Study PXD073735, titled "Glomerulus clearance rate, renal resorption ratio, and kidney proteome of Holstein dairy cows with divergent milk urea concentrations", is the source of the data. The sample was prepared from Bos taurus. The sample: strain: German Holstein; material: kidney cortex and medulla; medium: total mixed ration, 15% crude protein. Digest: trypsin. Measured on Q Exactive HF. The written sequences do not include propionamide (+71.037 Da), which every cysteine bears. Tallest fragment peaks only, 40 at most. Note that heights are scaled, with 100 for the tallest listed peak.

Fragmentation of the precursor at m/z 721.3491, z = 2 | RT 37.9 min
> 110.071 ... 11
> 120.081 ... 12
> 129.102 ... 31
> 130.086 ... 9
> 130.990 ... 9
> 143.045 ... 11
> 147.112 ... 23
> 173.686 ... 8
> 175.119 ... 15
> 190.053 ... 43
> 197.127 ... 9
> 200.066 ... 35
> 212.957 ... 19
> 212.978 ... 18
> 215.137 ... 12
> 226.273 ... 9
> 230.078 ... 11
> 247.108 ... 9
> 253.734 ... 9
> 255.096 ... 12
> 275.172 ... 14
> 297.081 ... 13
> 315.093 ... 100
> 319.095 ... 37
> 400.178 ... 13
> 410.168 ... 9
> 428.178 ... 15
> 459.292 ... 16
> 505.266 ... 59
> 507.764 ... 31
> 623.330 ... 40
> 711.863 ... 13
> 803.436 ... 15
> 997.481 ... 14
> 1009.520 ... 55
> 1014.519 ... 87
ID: (fo)-GGGDLPNSQEALQK (confidence 75%)
Annotation:
> 110.071 ... 11 "none"
> 120.081 ... 12 "none"
> 129.102 ... 31 "y(1)-H2O"
> 130.086 ... 9 "y(1)-NH3"
> 130.990 ... 9 "none"
> 143.045 ... 11 "b(2)"
> 147.112 ... 23 "y(1)"
> 173.686 ... 8 "none"
> 175.119 ... 15 "none"
> 190.053 ... 43 "none"
> 197.127 ... 9 "none"
> 200.066 ... 35 "b(3)"
> 212.957 ... 19 "none"
> 212.978 ... 18 "none"
> 215.137 ... 12 "none"
> 226.273 ... 9 "none"
> 230.078 ... 11 "internal GGD"
> 247.108 ... 9 "none"
> 253.734 ... 9 "none"
> 255.096 ... 12 "none"
> 275.172 ... 14 "y(2)"
> 297.081 ... 13 "b(4)-H2O"
> 315.093 ... 100 "b(4)"
> 319.095 ... 37 "none"
> 400.178 ... 13 "none"
> 410.168 ... 9 "b(5)-H2O"
> 428.178 ... 15 "b(5)"
> 459.292 ... 16 "y(4)"
> 505.266 ... 59 "none"
> 507.764 ... 31 "y(9) 2+"
> 623.330 ... 40 "none"
> 711.863 ... 13 "none"
> 803.436 ... 15 "none"
> 997.481 ... 14 "none"
> 1009.520 ... 55 "none"
> 1014.519 ... 87 "y(9)"